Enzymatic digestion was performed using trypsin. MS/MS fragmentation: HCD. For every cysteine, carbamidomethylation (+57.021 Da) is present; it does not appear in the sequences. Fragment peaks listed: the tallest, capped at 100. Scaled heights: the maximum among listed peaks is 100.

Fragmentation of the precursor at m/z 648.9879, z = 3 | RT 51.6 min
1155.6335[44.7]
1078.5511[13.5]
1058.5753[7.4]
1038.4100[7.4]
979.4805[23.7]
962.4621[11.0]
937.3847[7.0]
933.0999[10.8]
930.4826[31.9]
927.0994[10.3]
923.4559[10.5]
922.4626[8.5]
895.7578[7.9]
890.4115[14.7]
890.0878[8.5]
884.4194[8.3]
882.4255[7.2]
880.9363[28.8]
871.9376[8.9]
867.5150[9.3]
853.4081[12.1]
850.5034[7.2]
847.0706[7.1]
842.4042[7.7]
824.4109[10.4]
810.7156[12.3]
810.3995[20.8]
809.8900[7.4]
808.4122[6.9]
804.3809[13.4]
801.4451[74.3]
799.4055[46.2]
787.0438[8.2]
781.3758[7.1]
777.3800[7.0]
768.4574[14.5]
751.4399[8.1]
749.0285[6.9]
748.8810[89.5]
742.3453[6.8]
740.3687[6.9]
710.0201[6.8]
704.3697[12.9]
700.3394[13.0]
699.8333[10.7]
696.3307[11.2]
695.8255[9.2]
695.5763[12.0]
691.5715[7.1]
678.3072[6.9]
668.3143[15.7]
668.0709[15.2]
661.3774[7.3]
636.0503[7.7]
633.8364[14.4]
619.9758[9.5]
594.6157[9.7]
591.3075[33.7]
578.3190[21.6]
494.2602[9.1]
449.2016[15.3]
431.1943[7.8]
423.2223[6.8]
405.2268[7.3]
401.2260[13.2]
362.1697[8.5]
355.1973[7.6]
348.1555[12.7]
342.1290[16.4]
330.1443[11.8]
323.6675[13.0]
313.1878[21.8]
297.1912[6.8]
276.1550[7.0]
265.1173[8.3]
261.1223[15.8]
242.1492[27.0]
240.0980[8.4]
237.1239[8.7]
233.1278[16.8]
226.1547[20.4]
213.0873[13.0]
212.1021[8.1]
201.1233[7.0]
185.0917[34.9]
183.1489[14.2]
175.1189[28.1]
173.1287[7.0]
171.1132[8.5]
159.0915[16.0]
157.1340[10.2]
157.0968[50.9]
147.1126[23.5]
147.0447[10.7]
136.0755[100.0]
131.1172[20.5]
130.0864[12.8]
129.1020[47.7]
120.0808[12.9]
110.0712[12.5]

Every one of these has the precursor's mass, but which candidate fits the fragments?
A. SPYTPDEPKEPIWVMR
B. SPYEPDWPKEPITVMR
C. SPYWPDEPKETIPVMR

Answer A: SPYTPDEPKEPIWVMR.

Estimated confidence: 99%
Labelled peaks: y1 at 175.12, y3 at 405.23, y4 at 591.31, y6 at 801.45, y6++ at 401.23, y7 at 930.48, y8 at 1058.58, y9 at 1155.63, y9++ at 578.32, y12++ at 748.88, y13++ at 799.41, y14++ at 880.94, y15+++ at 619.98, b2 at 185.09, b3 at 348.16, b4 at 449.20, y10-H2O++ at 633.84, y12-NH3++ at 740.37, y14-H2O++ at 871.94, b3-H2O at 330.14, b4-H2O at 431.19, a2 at 157.10, PD internal at 213.09, PK internal at 226.15, PY-CO internal at 233.13, YT-CO internal at 237.12, PY internal at 261.12, YT internal at 265.12, PDE internal at 342.13, EPK internal at 355.20, PYT internal at 362.17, imm Y at 136.08, imm W at 159.09